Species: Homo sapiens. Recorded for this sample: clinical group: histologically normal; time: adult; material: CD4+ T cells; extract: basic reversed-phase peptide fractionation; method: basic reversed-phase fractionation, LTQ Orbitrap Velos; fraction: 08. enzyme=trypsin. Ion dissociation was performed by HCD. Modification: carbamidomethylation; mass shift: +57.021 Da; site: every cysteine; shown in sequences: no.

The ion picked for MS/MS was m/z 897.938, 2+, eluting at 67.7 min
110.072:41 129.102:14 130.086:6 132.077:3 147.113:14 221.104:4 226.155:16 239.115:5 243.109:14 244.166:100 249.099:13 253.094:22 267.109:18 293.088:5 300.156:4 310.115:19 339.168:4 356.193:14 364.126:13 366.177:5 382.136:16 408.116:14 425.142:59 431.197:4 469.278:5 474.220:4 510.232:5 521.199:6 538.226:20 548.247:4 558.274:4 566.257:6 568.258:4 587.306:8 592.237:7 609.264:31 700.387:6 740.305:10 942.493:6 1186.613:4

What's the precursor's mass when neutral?
The value is 1793.861 Da, the product of (m/z − 1.00728) and 2.

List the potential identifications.
(carb)-EHDLAMINQLLDDPK
Est. probability: 0.99
Other candidates: none

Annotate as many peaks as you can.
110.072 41 immonium H
129.102 14 y1-H2O
130.086 6 y1-NH3
132.077 3 unassigned
147.113 14 y1
221.104 4 unassigned
226.155 16 y2-H2O
239.115 5 unassigned
243.109 14 internal-NQ
244.166 100 y2
249.099 13 unassigned
253.094 22 internal-HD
267.109 18 unassigned
293.088 5 unassigned
300.156 4 internal-DLA
310.115 19 b2
339.168 4 unassigned
356.193 14 internal-INQ
364.126 13 unassigned
366.177 5 internal-HDL
382.136 16 unassigned
408.116 14 unassigned
425.142 59 b3
431.197 4 internal-DLAM
469.278 5 internal-INQL
474.220 4 y4
510.232 5 a4
521.199 6 unassigned
538.226 20 b4
548.247 4 b9++
558.274 4 unassigned
566.257 6 unassigned
568.258 4 unassigned
587.306 8 y5
592.237 7 unassigned
609.264 31 b5
700.387 6 y6
740.305 10 b6
942.493 6 y8
1186.613 4 y10

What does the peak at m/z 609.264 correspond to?
mz=609.264; ion=b5; description=the first 5 residues (EHDLA), charge 1+